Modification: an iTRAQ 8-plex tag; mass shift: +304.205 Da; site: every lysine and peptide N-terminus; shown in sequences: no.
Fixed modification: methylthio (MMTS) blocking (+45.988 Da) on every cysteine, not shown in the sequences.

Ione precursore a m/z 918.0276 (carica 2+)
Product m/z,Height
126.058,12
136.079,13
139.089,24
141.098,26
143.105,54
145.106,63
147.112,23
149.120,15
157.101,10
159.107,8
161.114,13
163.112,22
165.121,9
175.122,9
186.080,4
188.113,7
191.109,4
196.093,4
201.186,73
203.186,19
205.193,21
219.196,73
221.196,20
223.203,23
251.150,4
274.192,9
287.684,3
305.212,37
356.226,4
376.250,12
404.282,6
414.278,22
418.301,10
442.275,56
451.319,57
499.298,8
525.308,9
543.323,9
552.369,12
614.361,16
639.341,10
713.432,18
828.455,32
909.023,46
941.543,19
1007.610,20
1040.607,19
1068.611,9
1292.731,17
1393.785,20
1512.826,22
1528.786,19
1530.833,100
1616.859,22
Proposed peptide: HTAVDLVNETK [0.99]
Precursor error: -0.2 ppm | Backbone bonds with an ion: 9 of 10
Ion assignments: y1+ at 451.319, b1+ at 442.275, precursor-H2O++ at 909.023, b5+ at 828.455, a1+ at 414.278, y10+ at 1393.785, y6+ at 1007.610, b6+ at 941.543, b7+ at 1040.607, b4+ at 713.432, y9+ at 1292.731, b3+ at 614.361, y2+ at 552.369, b2+ at 543.323, b2-H2O+ at 525.308

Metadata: The study's record names Lupinus albus and Lupinus mutabilis. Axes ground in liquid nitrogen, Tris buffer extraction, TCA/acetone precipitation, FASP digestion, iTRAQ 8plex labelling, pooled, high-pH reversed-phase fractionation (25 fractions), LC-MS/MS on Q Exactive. Conditions of this sample: material: embryonic axes; time: 96 h in vitro culture; medium: Heller medium. Proteins were digested with trypsin. Instrument: Q Exactive.